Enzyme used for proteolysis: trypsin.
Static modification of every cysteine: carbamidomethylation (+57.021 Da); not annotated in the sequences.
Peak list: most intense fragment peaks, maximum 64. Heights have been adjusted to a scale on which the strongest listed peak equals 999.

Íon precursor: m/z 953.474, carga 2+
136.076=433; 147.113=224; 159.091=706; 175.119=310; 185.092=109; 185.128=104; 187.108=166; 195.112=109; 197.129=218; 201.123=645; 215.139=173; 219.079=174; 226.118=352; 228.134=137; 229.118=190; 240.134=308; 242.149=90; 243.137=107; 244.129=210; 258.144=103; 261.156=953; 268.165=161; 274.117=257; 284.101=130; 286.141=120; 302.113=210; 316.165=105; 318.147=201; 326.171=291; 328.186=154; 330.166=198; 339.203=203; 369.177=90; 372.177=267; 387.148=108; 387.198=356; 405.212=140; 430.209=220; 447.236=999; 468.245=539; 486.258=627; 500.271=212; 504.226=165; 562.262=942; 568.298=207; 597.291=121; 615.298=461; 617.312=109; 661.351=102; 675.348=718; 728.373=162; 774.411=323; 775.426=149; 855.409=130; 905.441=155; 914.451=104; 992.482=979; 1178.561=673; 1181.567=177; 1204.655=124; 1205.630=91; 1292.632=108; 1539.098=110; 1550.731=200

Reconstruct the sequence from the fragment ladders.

The precursor at m/z 953.474, charge 2+, has a neutral mass of 1904.933 Da.

y ladder, read from the C-terminal end, beginning with water plus a proton (19.018):
y1 147.113: +128.095 = K
y2 261.156: +114.043 = N
y3 447.236: +186.080 = W
y4 562.262: +115.026 = D
y5 675.348: +113.086 = L/I
y6 774.411: +99.063 = V
y7 905.441: +131.030 = M
y8 992.482: +87.041 = S
y9 1178.561: +186.079 = W
What is left from the last y ion to MH+: 727.38 = a stretch that the mass alone does not identify

With a proton (1.007) as the starting point, the b ladder from the N-terminus reads:
b2 229.118: +228.111 = a gap (could be D + L/I, or E + V, or M + P, in either order)
b4 486.258: +257.140 = a gap (could be E + K, or R + T, in either order)
b5 615.298: +129.040 = E
b6 728.373: +113.075 = L/I
b7 914.451: +186.078 = W

Combined: <gap 228.111><gap 257.140>ELWSMVLDWNK. These steps give only the mass of each gap. Leu and Ile weigh the same, so both are written L.

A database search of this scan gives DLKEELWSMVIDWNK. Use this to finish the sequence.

The gap of 228.111 is DL, calculated 228.111.
The gap of 257.140 is KE, calculated 257.138.
Peptide mass: 1904.934 Da (calculated).

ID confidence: 99%
Annotation:
- 447.24: y3
- 992.48: y8
- 261.16: y2
- 562.26: y4
- 675.35: y5
- 159.09: W immonium
- 1178.56: y9
- 201.12: a2
- 486.26: b4
- 468.25: b4-H2O
- 615.30: b5
- 774.41: y6
- 240.13: KE-H2O internal
- 372.18: EEL internal
- 274.12: WS internal
- 147.11: y1
- 430.21: y3-NH3
- 500.27: LKEE internal
- 302.11: DW internal
- 244.13: y2-NH3
- 339.20: b3-H2O
- 318.15: SMV internal
- 229.12: b2
- 219.08: SM internal
- 504.23: WSMV internal
- 728.37: b6
- 905.44: y7
- 328.19: VID internal
- 597.29: b5-H2O
- 914.45: b7
- 258.14: KE internal